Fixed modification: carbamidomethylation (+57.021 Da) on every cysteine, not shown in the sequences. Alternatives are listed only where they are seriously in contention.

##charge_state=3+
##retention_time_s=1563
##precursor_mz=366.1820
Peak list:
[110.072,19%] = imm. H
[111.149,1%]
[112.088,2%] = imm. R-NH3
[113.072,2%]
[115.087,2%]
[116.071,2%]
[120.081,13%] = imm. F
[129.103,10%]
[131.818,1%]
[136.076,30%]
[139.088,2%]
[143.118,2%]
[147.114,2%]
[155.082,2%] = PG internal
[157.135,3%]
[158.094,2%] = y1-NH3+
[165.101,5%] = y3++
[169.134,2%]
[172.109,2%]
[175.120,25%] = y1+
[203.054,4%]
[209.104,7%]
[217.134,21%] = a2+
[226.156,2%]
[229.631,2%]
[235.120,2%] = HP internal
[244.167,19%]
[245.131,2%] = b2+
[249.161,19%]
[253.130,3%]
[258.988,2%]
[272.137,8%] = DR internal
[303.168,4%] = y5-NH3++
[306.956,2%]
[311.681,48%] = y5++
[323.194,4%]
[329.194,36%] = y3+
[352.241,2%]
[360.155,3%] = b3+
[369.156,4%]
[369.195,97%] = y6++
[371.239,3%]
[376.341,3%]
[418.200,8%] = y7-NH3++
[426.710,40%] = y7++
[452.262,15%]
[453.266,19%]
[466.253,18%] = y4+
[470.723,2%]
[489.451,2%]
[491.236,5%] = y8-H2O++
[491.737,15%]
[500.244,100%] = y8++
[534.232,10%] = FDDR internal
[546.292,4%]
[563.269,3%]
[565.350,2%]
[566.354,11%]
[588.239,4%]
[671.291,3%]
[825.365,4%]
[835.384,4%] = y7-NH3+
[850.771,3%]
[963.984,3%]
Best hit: PFDDRHPGR
Confidence: very strong, 99%
Formula: C47H69N17O14
Calculated mass: 1095.5210 Da
Error: +2.9 ppm
Explained intensity: 68%
Observed mass: 1095.524 Da
Order taken from the database: P7-G8

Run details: Taxon: Homo sapiens. Fragmentation type: HCD.